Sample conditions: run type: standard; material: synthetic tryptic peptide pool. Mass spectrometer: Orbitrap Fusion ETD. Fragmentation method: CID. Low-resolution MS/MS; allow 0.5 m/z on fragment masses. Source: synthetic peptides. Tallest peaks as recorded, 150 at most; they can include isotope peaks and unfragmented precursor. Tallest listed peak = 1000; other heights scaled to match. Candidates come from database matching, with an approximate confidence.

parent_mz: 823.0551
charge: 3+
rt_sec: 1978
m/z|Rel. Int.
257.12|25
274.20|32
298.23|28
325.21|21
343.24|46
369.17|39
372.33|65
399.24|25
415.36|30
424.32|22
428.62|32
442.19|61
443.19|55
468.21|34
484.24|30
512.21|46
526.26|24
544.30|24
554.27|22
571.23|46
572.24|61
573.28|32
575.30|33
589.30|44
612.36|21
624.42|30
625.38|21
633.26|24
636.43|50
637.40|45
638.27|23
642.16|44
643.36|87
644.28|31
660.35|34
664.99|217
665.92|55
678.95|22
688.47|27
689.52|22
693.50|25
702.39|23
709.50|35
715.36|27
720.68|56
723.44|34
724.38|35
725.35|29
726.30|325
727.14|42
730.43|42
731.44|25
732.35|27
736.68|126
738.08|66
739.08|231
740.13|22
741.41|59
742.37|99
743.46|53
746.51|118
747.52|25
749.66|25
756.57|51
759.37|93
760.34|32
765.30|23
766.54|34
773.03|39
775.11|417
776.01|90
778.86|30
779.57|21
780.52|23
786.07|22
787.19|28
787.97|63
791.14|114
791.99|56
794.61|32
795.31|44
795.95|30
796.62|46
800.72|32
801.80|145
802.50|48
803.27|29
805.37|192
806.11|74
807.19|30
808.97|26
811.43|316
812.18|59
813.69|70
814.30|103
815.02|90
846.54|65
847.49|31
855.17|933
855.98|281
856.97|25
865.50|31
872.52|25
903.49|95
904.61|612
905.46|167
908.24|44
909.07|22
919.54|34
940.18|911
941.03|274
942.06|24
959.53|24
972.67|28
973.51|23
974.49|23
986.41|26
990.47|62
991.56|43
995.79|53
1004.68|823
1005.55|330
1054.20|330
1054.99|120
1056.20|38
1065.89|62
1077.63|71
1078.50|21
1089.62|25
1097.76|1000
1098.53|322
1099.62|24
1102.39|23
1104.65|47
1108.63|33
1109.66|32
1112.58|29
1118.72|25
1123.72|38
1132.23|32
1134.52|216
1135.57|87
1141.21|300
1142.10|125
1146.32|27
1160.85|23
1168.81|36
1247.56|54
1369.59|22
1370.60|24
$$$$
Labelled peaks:
ion	m/z
y12++	664.99
y13++	746.51
y14++	775.11
y15++	855.17
y16++	904.61
y17++	940.18
y18++	1004.68
y19++	1054.20
y20++	1097.76
y21++	1141.21
b2	274.20
b5	589.30
b6	660.35
b7	759.37
b8	919.54
b7 13C	760.34
Peptide: WSSVEAVC[+57.0215]GYGSQEALPM[+15.9949]RPAR
Confidence in the match: firm
Mods: carbamidomethylation on C8 and oxidation on M18 | Calculated monoisotopic mass: 2466.1420 Da | Mass error: +0.6 ppm | Bonds covered: 10 of 21 | Observed mass: 2466.143 Da | Residues the ladder does not order: G11-R22